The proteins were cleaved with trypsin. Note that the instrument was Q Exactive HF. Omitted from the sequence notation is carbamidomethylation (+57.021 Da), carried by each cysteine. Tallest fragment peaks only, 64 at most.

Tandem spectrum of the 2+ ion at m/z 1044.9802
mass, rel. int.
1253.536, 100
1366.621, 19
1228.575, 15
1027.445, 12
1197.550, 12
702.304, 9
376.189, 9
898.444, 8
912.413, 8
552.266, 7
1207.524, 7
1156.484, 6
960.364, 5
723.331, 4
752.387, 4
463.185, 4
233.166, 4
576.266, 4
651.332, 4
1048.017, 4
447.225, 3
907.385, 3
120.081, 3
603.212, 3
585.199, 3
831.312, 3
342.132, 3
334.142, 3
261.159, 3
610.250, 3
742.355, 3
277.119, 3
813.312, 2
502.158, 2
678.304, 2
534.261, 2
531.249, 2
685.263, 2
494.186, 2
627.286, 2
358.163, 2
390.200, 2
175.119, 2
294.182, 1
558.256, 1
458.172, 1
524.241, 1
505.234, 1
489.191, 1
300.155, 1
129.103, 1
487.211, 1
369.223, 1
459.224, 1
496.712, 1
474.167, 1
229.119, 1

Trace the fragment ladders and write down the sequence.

The precursor ion (m/z 1044.9802, charge 2+) has a neutral mass of 2087.946 Da.

y ladder, starting at 19.018 for water plus a proton, read from the C-terminus:
y2 294.182: +275.164 = a gap consistent with F + K
y4 552.266: +258.084 = a gap consistent with E + E
y5 651.332: +99.066 = V
y6 752.387: +101.055 = T
y7 912.413: +160.026 = C(+57.02)
y8 1027.445: +115.032 = D
y9 1156.484: +129.039 = E
y10 1253.536: +97.052 = P
y11 1366.621: +113.085 = L/I
MH+ minus the last y ion: 722.33 = residues not identified by this step

b series from the N-terminal end, starting value H+ (1.007):
b2 261.159: +260.152 = a gap consistent with F + L/I
b3 376.189: +115.030 = D
b4 447.225: +71.036 = A
b6 723.331: +276.106 = a gap consistent with E + F

From these steps alone: <gap 260.152>DA<gap 276.106>LPEDCTV<gap 258.084><gap 275.164>. L is written for L/I.

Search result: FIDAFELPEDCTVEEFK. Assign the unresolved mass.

260.152 Da is FI, whose residues add up to 260.152.
276.106 Da is FE, whose residues add up to 276.111.
258.084 Da is EE, whose residues add up to 258.085.
275.164 Da is FK, whose residues add up to 275.163.
Total: 2087.940 Da calculated, 2087.946 Da from the precursor.

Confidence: 95%
Peak assignments: 294.182 (y2), 552.266 (y4), 651.332 (y5), 752.387 (y6), 912.413 (y7), 1027.445 (y8), 1156.484 (y9), 1253.536 (y10), 1366.621 (y11), 261.159 (b2), 376.189 (b3), 447.225 (b4), 723.331 (b6), 129.103 (y1-H2O), 534.261 (y4-H2O), 233.166 (a2), 229.119 (int ID), 277.119 (int FE), 300.155 (int IDA), 334.142 (int DAF), 342.132 (int PED), 358.163 (int VEE), 390.200 (int FEL), 463.185 (int DAFE), 502.158 (int PEDC), 603.212 (int PEDCT), 120.081 (F immonium)